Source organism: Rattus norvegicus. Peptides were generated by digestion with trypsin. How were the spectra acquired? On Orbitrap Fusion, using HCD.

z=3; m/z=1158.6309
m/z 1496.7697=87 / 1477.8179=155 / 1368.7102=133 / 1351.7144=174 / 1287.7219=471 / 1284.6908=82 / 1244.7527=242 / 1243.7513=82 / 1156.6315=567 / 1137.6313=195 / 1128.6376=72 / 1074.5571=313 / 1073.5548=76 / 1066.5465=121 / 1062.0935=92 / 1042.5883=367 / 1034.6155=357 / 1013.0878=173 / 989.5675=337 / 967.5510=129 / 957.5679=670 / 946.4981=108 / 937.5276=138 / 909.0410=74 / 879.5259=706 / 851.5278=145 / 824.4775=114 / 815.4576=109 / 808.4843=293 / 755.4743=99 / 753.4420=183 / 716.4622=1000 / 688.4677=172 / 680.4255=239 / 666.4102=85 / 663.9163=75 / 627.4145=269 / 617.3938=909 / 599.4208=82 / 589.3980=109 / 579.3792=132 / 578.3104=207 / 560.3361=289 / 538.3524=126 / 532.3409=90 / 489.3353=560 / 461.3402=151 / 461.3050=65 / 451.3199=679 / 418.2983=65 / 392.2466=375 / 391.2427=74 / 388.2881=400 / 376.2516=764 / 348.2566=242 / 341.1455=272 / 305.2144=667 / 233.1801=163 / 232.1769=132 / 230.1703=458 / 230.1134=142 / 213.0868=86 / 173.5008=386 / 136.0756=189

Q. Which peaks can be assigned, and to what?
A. 136.0756 = Imm-Y | 213.0868 = int PD | 230.1134 = int TQ | 305.2144 = cleaved tag | 341.1455 = int PDQ | 348.2566 = a1 | 376.2516 = b1 | 451.3199 = y1 | 461.3402 = a2 | 489.3353 = b2 | 579.3792 = y2 | 589.3980 = a3 | 617.3938 = b3 | 627.4145 = int PPK(+304.21) | 680.4255 = y3 | 688.4677 = a4 | 716.4622 = b4 | 755.4743 = int QPPK(+304.21) | 808.4843 = y5 | 851.5278 = a5 | 879.5259 = b5 | 937.5276 = y6 | 957.5679 = y13-CH4SO^2 | 967.5510 = int PDQPPK(+304.21) | 989.5675 = y13^2 | 1042.5883 = b6 | 1062.0935 = b13^2 | 1128.6376 = a7 | 1156.6315 = b7 | 1287.7219 = y10-CH4SO | 1351.7144 = y10 | 1368.7102 = b9 | 1496.7697 = b10

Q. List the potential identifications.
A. {"(+304.21)-AIQVYYNPDQPPK(+304.21)PGM(+15.99)IEGATQK(+304.21)": 0.98}

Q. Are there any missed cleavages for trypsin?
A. No missed sites.